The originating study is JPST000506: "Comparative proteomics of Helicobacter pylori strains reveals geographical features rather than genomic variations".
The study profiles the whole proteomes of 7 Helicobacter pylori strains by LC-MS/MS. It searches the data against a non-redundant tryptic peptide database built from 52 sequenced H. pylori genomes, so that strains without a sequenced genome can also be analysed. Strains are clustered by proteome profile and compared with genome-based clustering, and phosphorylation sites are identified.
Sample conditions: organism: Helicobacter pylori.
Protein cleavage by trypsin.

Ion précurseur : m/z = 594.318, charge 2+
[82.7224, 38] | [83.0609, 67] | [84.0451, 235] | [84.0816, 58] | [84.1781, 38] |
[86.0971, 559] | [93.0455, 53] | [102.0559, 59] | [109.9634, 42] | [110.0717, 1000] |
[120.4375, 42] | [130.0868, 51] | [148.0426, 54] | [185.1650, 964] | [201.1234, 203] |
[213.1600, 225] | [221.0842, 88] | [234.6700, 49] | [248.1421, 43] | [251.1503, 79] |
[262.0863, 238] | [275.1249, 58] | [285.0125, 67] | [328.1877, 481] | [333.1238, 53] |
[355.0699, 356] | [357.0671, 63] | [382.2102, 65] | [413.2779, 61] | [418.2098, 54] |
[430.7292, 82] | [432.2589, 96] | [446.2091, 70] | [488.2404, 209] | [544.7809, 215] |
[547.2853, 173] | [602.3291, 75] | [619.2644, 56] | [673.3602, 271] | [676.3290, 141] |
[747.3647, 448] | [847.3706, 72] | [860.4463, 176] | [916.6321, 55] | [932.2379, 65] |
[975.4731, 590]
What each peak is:
432.26 → y3 +REK
547.29 → y4 +D
676.33 → y5 +E
747.36 → y6 +A
860.45 → y7 +I
430.73 → y7++
975.47 → y8 +D
488.24 → y8++
544.78 → y9++ +I
213.16 → b2 +VI
328.19 → b3 +D
130.09 → y1-NH3
185.17 → a2
84.05 → imm(E-H2O)
84.08 → imm(K-NH3)
86.10 → imm(L/I)
102.06 → imm(E)
Leading candidate: VIDIAEDREK [high]
Molecular formula: C50H86N14O19
Matched intensity: 58%
Bonds covered: 7 of 9
Protein match: Carbamoyl phosphate synthase large chain (carB, O25577)
Precursor neutral mass: 1186.621 Da